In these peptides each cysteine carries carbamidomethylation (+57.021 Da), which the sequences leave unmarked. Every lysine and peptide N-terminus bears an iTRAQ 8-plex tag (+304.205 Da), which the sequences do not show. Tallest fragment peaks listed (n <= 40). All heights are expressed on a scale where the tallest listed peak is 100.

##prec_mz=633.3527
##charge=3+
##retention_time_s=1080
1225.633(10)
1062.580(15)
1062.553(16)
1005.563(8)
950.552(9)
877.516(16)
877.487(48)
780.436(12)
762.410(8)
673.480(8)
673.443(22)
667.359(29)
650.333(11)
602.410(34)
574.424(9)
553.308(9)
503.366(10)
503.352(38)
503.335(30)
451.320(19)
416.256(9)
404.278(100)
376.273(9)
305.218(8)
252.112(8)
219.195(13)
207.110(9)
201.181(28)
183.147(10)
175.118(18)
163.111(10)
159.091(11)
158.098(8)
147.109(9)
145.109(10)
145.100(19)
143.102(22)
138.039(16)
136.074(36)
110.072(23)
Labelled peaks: 175.118 (y1 +R), 416.256 (y3 +QL), 553.308 (y4 +H), 667.359 (y5 +N), 780.436 (y6 +I), 877.487 (y7 +P), 1005.563 (y9 +GA), 1062.580 (y10 +G), 1225.633 (y11 +Y), 404.278 (b1 +V), 503.352 (b2 +V), 602.410 (b3 +V), 673.443 (b4 +A), 950.552 (b7 +YGG), 650.333 (y5-NH3), 376.273 (a1), 574.424 (a3), 110.072 (imm H), 136.074 (imm Y)
Assignment: VVVAYGGAPINHQLR
ID confidence: very high
Close rivals: -
PTMs: only the fixed ones; Formula: C79[13C]7H140N25[15N]O22; Monoisotopic mass: 1897.0841 Da; Precursor mass error: -25.2 ppm; Matched intensity: 61%; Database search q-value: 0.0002; Residues whose order the peaks leave open: Q13-L14

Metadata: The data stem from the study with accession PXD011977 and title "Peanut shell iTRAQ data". Sample source (organism): Arachis hypogaea. Conditions of this sample: run type: fraction series; material: shell; extract: high-pH reversed-phase peptide fraction; itraq channels: mixed treatment conditions. Protease used: trypsin. Run on TripleTOF 5600.